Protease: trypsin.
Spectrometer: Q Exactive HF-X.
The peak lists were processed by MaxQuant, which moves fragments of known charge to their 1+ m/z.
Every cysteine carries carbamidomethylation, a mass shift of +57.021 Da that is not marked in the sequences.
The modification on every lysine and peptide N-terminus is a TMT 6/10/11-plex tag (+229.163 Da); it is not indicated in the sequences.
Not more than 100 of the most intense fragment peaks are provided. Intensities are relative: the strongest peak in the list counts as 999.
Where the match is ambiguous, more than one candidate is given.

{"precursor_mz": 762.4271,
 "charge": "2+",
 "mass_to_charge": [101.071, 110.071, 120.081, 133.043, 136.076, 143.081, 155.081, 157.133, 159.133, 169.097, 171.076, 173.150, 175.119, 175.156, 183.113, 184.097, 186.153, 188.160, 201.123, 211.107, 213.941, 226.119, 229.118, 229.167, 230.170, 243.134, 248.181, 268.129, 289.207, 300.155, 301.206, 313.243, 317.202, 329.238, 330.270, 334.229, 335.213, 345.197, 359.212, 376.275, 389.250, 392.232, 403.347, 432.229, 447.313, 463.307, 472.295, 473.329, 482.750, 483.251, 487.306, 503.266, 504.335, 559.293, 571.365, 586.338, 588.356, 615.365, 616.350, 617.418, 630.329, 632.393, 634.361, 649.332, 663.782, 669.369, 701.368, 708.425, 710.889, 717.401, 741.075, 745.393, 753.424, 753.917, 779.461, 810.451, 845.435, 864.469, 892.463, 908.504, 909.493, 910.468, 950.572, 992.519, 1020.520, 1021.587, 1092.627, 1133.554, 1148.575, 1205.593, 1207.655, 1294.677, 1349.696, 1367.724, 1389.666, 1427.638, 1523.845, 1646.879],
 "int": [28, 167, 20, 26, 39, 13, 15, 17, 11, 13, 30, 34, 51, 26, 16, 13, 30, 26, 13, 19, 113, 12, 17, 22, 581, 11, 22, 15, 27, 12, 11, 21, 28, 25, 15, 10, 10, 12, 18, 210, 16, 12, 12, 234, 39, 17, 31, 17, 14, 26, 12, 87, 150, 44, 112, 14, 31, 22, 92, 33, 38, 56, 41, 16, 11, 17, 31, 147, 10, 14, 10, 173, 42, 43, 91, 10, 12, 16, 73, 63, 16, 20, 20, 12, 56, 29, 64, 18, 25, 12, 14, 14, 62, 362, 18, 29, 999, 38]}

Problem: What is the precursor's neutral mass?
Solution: Using (m/z − 1.00728) × 2, the mass is 1522.840 Da.

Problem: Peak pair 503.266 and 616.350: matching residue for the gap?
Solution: Gap: 113.084 | Match: leucine or isoleucine (L/I) | Residue mass: 113.084

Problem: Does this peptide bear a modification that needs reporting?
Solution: No, there is none to report.

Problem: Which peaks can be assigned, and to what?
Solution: 101.071 is Q immonium, 120.081 is F immonium, 230.170 is intact tag, 289.207 is a1, 300.155 is int DAL, 317.202 is b1, 376.275 is y1, 432.229 is b2, 487.306 is y2-NH3, 503.266 is b3, 504.335 is y2, 588.356 is a4, 615.365 is y3-NH3, 616.350 is b4, 632.393 is y3, 717.401 is a5, 745.393 is b5, 753.424 is precursor-H2O²⁺, 753.917 is precursor-NH3²⁺, 779.461 is y4, 864.469 is a6, 892.463 is b6, 908.504 is y5, 992.519 is a7, 1020.520 is b7, 1021.587 is y6, 1092.627 is y7, 1148.575 is b8, 1207.655 is y8, 1523.845 is precursor

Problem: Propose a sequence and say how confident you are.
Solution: SDALEFQQK
Probability correct: 99%

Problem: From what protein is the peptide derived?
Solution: FYVE and coiled-coil domain-containing protein 1 (FYCO1, Q9BQS8), residues 1155 to 1163.

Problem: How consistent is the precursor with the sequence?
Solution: The calculated m/z comes out at 762.4271, for an error of 0.0 ppm.

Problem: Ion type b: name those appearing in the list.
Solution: b1, b2, b3, b4, b5, b6, b7 and b8.